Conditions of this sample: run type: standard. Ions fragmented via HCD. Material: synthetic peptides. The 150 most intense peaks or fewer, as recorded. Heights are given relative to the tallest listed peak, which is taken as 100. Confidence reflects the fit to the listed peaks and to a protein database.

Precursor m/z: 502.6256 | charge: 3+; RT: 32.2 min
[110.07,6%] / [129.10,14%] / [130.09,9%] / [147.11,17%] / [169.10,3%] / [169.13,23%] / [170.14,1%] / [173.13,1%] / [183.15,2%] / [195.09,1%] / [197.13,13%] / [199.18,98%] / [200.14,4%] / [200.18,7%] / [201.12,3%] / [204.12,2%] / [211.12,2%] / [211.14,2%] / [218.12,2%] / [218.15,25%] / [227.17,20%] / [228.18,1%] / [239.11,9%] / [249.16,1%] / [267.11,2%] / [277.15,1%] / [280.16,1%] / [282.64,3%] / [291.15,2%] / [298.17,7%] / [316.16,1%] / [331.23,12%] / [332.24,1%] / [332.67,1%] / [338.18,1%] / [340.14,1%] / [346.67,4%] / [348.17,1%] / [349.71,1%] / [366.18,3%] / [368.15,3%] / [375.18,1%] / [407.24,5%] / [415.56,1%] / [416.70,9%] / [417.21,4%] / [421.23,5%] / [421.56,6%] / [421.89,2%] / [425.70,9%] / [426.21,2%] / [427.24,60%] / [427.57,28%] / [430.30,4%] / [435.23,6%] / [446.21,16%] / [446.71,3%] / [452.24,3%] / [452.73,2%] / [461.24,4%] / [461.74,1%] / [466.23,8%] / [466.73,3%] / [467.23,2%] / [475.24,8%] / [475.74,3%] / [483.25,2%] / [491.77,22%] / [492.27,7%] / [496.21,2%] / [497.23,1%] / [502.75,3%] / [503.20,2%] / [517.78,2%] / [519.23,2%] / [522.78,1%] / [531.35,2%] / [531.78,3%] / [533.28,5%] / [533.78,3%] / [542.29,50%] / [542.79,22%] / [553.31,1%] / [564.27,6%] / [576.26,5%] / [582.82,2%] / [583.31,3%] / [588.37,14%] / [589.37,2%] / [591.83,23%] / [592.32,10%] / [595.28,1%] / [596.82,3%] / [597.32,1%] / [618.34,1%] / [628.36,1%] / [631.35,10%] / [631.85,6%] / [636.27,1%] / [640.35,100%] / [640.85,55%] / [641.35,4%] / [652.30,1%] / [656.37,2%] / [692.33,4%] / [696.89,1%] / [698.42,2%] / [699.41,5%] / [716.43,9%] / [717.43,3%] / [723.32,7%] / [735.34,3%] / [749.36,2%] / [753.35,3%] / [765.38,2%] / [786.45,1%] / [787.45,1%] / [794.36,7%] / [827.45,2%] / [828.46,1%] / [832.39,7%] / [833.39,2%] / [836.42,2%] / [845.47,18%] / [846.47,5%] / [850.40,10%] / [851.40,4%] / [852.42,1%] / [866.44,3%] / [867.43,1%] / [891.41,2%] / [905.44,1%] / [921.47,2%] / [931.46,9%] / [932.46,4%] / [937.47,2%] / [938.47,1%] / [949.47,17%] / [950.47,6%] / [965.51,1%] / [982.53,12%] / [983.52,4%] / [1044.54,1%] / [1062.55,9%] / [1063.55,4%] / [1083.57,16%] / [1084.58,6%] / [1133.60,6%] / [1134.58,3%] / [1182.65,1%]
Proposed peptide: LIPVTHEQGTVLAK
Certainty: very high
Monoisotopic mass: 1504.8613 Da; Error: -4.2 ppm; Explained intensity: 74%; Bond coverage: 13 of 13; Measured neutral mass: 1504.855 Da
Ion assignments: 147.11 y1, 218.15 y2, 331.23 y3, 430.30 y4, 531.35 y5, 588.37 y6, 716.43 y7, 845.47 y8, 982.53 y9, 491.77 y9++, 1083.57 y10, 542.29 y10++, 1182.65 y11, 591.83 y11++, 640.35 y12++, 427.24 y12+++, 696.89 y13++, 227.17 b2, 129.10 y1-H2O, 130.09 y1-NH3, 200.14 y2-H2O, 201.12 y2-NH3, 698.42 y7-H2O, 699.41 y7-NH3, 349.71 y7-H2O++, 827.45 y8-H2O, 965.51 y9-NH3, 483.25 y9-NH3++, 533.28 y10-H2O++, 582.82 y11-H2O++, 583.31 y11-NH3++, 631.35 y12-H2O++, 199.18 a2, 169.13 int. PV-CO, 183.15 int. IP-CO, 197.13 int. PV, 211.12 int. TH-CO, 211.14 int. IP, 239.11 int. TH, 267.11 int. HE, 280.16 int. PVT-H2O, 298.17 int. PVT, 368.15 int. THE, 435.23 int. PVTH, 467.23 int. VTHE, 496.21 int. THEQ, 564.27 int. PVTHE, 692.33 int. PVTHEQ, 110.07 immonium H, 170.14 int. PV-CO M+1, 200.18 a2 M+1, 228.18 b2 M+1, 332.24 y3 M+1, 427.57 y12+++ M+1, 492.27 y9++ M+1, 533.78 y10-H2O++ M+1, 542.79 y10++ M+1, 589.37 y6 M+1, 592.32 y11++ M+1, 631.85 y12-H2O++ M+1, 640.85 y12++ M+1, 641.35 y12++ M+2, 717.43 y7 M+1, 828.46 y8-H2O M+1, 846.47 y8 M+1, 983.52 y9 M+1, 1084.58 y10 M+1